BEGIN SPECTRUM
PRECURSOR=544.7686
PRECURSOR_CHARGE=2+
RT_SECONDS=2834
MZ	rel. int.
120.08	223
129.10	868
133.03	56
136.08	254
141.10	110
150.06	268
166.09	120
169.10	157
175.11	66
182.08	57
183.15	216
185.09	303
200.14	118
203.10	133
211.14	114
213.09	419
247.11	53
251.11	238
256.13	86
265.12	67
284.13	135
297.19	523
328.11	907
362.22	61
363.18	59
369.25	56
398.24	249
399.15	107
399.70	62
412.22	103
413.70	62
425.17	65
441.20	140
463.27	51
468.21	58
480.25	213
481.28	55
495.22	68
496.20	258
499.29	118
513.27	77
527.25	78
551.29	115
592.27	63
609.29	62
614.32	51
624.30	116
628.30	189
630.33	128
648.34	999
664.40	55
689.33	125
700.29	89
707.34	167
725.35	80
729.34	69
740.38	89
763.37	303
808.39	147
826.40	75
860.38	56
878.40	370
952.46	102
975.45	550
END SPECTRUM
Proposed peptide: LPDDPAKTTM
Chance of being right: 99%
Mods: none; Precursor error: +0.6 ppm; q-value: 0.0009; Source protein: Dynactin subunit 4 (DCTN4, Q9UJW0); Taxon: Homo sapiens; Order not fixed by the main ion series: K7-T8
Fragment matches: 648.34 [y6], 328.11 [PDD internal], 975.45 [y9], 297.19 [PAK internal], 878.40 [y8], 763.37 [y7], 150.06 [y1], 496.20 [PDDPA internal], 398.24 [PAKT internal], 251.11 [y2], 183.15 [a2], 480.25 [y4], 441.20 [b4], 284.13 [DPA internal], 630.33 [y6-18], 499.29 [PAKTT internal], 624.30 [PDDPAK internal], 551.29 [y5], 211.14 [b2], 399.15 [DDPA internal], 412.22 [DPAK internal], 425.17 [PDDP internal], 609.29 [b6], 860.38 [y8-18]

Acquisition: Species: Homo sapiens. Digestion: none; peptides measured without protease treatment. Data were collected on orbitrap.